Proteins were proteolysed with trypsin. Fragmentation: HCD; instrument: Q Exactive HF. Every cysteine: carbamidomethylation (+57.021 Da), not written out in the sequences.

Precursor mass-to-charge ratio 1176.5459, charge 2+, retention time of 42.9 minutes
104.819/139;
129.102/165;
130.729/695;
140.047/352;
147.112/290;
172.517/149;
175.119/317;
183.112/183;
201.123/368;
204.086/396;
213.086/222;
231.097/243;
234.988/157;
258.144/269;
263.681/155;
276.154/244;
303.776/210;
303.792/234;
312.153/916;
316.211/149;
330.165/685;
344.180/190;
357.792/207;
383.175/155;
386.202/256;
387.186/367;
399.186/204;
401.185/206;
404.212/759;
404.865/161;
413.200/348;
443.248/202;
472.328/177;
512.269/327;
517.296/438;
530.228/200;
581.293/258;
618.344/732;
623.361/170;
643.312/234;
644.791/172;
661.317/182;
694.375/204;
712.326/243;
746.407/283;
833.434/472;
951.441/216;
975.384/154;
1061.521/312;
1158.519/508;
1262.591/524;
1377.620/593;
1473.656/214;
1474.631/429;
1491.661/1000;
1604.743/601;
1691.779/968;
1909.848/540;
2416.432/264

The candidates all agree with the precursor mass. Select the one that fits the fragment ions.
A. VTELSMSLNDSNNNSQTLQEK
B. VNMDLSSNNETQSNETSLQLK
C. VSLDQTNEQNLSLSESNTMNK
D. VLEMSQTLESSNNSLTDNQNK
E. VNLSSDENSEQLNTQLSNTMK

Result: A, VTELSMSLNDSNNNSQTLQEK.

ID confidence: 99%
Fragment ions:
y13 1491.66
y15 1691.78
b3-H2O 312.15
y3 404.21
y5 618.34
b3 330.17
y14 1604.74
y12 1377.62
y17 1909.85
y11 1262.59
y7 833.43
y4 517.30
y13-NH3 1474.63
b2 201.12
y3-NH3 387.19
b5-H2O 512.27
y9 1061.52
y1 147.11
y6 746.41
y2-H2O 258.14
y3-H2O 386.20
y2 276.15
int. TE 231.10
b6-H2O 643.31
int. TE-H2O 213.09
y13-H2O 1473.66
b4 443.25
int. TEL 344.18
b2-H2O 183.11
b6 661.32
y1-H2O 129.10